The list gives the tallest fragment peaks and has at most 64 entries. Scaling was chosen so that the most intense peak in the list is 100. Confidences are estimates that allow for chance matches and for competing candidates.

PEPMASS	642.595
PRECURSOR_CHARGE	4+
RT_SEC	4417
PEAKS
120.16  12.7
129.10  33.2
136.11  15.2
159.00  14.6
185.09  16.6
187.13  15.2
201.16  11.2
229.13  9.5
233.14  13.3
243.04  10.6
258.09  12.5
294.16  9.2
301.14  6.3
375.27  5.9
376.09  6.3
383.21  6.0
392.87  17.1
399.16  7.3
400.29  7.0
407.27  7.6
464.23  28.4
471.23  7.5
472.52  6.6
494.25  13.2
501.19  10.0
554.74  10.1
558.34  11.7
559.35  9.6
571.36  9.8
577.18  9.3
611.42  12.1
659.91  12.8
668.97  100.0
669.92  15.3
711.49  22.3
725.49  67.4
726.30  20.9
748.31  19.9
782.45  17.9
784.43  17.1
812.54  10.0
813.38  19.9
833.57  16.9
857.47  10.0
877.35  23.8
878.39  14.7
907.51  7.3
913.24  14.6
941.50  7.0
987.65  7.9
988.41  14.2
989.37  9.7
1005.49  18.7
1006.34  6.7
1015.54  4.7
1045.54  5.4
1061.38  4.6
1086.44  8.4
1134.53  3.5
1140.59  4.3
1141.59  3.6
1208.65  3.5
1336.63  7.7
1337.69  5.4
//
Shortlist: {"KYTNRGLQFLDLIQEGNIGLM(+15.99)K": "near certain, 99%"}
Molecular formula: C114H187N31O34S
Calculated monoisotopic mass: 2566.3577 Da
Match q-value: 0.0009
Observed mass: 2566.351 Da
Order taken from the database: K1-F9, G16-N17, M21-K22
Labelled peaks: 668.97 b11++ | 725.49 b12++ | 129.10 y1-H2O+ | 464.23 y4+ | 877.35 y8+ | 748.31 y7+ | 1005.49 y9+ | 136.11 imm. Y | 878.39 y8+ iso1 | 988.41 y9-NH3+ | 659.91 b11-H2O++ | 120.16 imm. F | 611.42 b10++ | 554.74 b9++ | 989.37 y9-NH3+ iso1 | 577.18 y5+ | 294.16 y2+ | 1336.63 b11+ | 407.27 y3+ | 1006.34 y9+ iso1 | 376.09 b3-NH3+ | 1337.69 b11+ iso1

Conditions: The protease here was trypsin. Setup: Orbitrap Fusion, HCD. MS2 resolution: low (0.5 m/z tolerance).